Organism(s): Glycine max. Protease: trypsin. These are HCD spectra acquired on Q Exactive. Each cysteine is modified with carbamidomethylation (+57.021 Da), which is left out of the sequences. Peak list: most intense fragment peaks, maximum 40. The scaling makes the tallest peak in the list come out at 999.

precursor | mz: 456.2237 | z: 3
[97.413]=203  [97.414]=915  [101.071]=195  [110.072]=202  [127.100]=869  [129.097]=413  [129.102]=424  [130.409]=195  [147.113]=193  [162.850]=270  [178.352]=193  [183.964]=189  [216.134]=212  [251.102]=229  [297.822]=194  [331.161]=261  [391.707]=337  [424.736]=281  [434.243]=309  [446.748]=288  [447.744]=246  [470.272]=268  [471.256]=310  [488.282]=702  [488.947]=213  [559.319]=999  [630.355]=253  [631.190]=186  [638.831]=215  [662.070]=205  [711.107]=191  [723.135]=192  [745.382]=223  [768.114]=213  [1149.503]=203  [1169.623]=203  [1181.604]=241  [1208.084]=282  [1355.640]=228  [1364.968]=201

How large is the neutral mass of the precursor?
First m/z − 1.00728, then × 3: 1365.649 Da.

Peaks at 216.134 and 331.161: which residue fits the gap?
Observed 115.027, residue mass 115.027, matched to aspartate (D).

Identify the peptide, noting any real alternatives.
SKDYAGDAAQNVK (0.99)

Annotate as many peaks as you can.
y5 (559.319), y4 (488.282), y1-H2O (129.102), y4-NH3 (471.256), y4-H2O (470.272), b3 (331.161), y6 (630.355), y7 (745.382), b2 (216.134), Imm-Q (101.071), y1 (147.113)